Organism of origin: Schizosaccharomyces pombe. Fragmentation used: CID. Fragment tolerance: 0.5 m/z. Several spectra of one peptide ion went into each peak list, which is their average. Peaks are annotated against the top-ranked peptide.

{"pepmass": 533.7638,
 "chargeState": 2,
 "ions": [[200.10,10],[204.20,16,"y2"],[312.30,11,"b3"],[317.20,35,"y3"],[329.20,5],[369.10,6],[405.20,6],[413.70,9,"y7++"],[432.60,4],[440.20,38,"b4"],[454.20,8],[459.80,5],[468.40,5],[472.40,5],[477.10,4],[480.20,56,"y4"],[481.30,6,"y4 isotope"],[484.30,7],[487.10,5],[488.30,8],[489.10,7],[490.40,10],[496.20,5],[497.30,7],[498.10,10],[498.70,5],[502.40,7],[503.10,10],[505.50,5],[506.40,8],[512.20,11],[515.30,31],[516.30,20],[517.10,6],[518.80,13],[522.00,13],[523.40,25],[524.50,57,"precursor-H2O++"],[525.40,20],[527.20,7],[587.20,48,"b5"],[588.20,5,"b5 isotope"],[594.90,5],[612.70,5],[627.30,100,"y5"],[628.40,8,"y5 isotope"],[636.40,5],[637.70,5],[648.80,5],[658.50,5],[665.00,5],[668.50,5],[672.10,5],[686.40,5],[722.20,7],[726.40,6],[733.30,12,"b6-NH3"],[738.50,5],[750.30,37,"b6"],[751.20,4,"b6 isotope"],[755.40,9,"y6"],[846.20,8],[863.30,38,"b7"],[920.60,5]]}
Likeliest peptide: E[Glu->pyro-Glu]EAQFYLGK
Chance of being right: 99%
Mods: cyclisation to pyroglutamate on E1; Chemical formula: C50H71N11O15; Calculated mass: 1065.5131 Da; Intensity explained: 57%; Order taken from the database: E1-E2, G8-K9